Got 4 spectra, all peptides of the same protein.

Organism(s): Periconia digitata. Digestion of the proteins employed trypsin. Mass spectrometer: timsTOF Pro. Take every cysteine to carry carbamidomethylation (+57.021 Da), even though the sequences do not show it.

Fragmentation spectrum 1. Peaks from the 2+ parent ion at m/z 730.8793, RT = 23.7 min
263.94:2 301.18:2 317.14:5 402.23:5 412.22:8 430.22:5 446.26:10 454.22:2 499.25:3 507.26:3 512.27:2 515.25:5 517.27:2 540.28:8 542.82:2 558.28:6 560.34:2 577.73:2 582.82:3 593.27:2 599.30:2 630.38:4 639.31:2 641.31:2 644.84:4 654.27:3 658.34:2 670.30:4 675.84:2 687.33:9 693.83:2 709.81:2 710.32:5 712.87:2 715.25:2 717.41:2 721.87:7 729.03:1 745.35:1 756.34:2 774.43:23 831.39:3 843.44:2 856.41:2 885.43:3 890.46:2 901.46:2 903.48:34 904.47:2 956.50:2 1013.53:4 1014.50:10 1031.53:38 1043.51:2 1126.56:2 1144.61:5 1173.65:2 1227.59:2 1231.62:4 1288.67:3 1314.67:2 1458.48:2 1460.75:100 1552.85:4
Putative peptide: TAGSIQEGSALDLAK
Confidence: very high, 99%
Peak annotations:
| m/z | ion |
|---|---|
| 317.14 | b4 |
| 412.22 | b5-H2O |
| 446.26 | y4 |
| 507.26 | y10-H2O^2+ |
| 540.28 | b6-H2O |
| 630.38 | y6 |
| 644.84 | y13^2+ |
| 670.30 | b7-NH3 |
| 687.33 | b7 |
| 717.41 | y7 |
| 721.87 | parent-H2O^2+ |
| 774.43 | y8 |
| 831.39 | b9 |
| 903.48 | y9 |
| 1013.53 | y10-H2O |
| 1014.50 | y10-NH3 |
| 1031.53 | y10 |
| 1144.61 | y11 |
| 1288.67 | y13 |
| 1314.67 | b14 |
| 1460.75 | parent |

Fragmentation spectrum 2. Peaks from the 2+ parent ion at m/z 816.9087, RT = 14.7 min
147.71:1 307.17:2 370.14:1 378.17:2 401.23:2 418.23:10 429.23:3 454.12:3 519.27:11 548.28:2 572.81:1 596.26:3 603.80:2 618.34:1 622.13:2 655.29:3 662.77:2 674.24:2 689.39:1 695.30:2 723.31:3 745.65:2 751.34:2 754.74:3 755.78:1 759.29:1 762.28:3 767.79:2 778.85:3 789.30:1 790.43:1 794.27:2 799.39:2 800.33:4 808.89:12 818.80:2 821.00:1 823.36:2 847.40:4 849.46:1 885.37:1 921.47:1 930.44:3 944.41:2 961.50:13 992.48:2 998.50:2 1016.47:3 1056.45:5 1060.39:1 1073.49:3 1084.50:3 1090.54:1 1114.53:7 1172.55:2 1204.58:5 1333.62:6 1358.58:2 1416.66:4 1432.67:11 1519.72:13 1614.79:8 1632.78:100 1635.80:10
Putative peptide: ISVENENGTAVTPSSK
Confidence: very high, 99%
Peak annotations:
| m/z | ion |
|---|---|
| 401.23 | a4 |
| 418.23 | y4 |
| 429.23 | b4 |
| 519.27 | y5 |
| 618.34 | y6 |
| 655.29 | b6-NH3 |
| 689.39 | y7 |
| 790.43 | y8 |
| 961.50 | y10 |
| 1073.49 | y11-NH3 |
| 1090.54 | y11 |
| 1114.53 | b11 |
| 1204.58 | y12 |
| 1333.62 | y13 |
| 1432.67 | y14 |
| 1519.72 | y15 |

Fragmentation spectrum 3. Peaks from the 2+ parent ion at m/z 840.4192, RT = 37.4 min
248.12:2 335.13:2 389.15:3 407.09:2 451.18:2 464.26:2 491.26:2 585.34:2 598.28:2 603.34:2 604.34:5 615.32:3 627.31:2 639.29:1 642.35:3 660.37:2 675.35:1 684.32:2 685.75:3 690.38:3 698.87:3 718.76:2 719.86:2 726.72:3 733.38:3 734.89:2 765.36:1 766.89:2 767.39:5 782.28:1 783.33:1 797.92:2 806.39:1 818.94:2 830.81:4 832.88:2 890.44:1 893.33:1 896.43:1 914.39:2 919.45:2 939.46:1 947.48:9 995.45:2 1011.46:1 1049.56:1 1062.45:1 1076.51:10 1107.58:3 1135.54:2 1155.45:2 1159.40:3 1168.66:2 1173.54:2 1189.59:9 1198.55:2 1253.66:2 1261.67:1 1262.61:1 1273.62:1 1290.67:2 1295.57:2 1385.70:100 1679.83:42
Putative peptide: FFPVLEGEVLEDGTK
Confidence: very high, 99%
Peak annotations:
| m/z | ion |
|---|---|
| 491.26 | b4 |
| 604.34 | b5 |
| 733.38 | b6 |
| 766.89 | y14^2+ |
| 890.44 | y8 |
| 919.45 | b8 |
| 947.48 | y9 |
| 1076.51 | y10 |
| 1189.59 | y11 |
| 1385.70 | y13 |

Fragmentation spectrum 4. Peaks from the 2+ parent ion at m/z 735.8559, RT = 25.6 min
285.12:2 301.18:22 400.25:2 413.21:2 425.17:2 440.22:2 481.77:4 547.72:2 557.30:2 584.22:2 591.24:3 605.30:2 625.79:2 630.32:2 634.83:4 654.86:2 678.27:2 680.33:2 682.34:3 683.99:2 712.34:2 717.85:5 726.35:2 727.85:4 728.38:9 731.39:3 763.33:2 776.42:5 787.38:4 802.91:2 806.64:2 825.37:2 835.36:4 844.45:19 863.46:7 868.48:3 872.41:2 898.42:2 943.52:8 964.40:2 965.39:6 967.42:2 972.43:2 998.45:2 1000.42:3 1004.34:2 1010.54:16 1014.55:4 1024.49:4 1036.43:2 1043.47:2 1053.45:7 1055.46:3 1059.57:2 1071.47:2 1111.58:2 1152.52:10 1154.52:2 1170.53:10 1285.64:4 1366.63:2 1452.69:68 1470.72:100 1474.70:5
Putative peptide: QGSSTFSGTFAVPGK
Confidence: very high, 99%
Peak annotations:
| m/z | ion |
|---|---|
| 301.18 | y3 |
| 591.24 | b6-NH3 |
| 678.27 | b7-NH3 |
| 776.42 | y8 |
| 835.36 | b9-H2O |
| 863.46 | y9 |
| 972.43 | a10 |
| 1000.42 | b10 |
| 1010.54 | y10 |
| 1043.47 | a11 |
| 1053.45 | b11-H2O |
| 1071.47 | b11 |
| 1111.58 | y11 |
| 1152.52 | b12-H2O |
| 1170.53 | b12 |
| 1285.64 | y13 |
| 1470.72 | parent |

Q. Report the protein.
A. Tricalbin (PDIGIT_LOCUS7504, A0A9W4XJP3).